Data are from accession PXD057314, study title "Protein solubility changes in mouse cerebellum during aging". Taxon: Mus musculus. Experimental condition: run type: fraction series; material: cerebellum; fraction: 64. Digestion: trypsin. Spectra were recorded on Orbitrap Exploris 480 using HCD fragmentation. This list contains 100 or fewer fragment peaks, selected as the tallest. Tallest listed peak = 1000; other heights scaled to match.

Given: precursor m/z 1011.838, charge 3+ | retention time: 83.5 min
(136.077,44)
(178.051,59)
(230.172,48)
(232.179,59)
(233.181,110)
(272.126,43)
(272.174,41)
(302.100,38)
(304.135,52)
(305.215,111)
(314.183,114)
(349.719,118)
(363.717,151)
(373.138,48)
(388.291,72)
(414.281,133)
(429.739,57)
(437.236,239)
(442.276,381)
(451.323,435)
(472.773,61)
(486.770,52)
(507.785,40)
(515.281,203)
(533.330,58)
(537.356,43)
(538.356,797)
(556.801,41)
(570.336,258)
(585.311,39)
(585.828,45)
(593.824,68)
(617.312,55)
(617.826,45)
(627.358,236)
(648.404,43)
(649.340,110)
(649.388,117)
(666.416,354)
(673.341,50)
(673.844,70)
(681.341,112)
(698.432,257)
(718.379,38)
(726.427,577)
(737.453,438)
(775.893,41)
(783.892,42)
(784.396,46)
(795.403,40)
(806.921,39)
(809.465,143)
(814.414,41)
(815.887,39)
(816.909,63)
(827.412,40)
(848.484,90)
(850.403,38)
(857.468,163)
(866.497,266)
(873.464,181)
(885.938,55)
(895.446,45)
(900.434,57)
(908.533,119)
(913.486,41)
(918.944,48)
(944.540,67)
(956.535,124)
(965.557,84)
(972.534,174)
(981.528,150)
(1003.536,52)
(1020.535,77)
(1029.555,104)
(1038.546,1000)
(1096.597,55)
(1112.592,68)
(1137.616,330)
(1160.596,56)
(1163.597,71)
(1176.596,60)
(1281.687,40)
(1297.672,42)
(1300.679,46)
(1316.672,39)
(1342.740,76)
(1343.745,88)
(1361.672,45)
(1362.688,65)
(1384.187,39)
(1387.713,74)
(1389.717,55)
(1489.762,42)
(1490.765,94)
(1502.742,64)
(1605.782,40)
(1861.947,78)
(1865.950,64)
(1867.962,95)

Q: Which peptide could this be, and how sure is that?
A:
1) (+42.01)-HQGVM(+15.99)VGM(+15.99)GQK(+304.21)DSYVGDEAQSK(+304.21) (prob. 0.99)

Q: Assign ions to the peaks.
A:
136.077 → Y immonium
272.126 → int. VGD
302.100 → int. GDE
304.135 → int. GVM(+15.99)
305.215 → tag ion
373.138 → int. GDEA
451.323 → y1
538.356 → y2
648.404 → y3-H2O
649.388 → y3-NH3
666.416 → y3
737.453 → y4
848.484 → y5-H2O
866.497 → y5
981.528 → y6
1020.535 → y7-H2O
1038.546 → y7
1137.616 → y8
1300.679 → y9
1387.713 → y10
1502.742 → y11

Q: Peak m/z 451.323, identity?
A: The annotation at m/z 451.323 is y1, which stands for the last residue (K), charge 1+.

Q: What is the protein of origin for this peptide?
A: Actin, cytoplasmic 2 (Actg1, P63260), residues 40 to 61 (other genes whose proteins hold it: 6).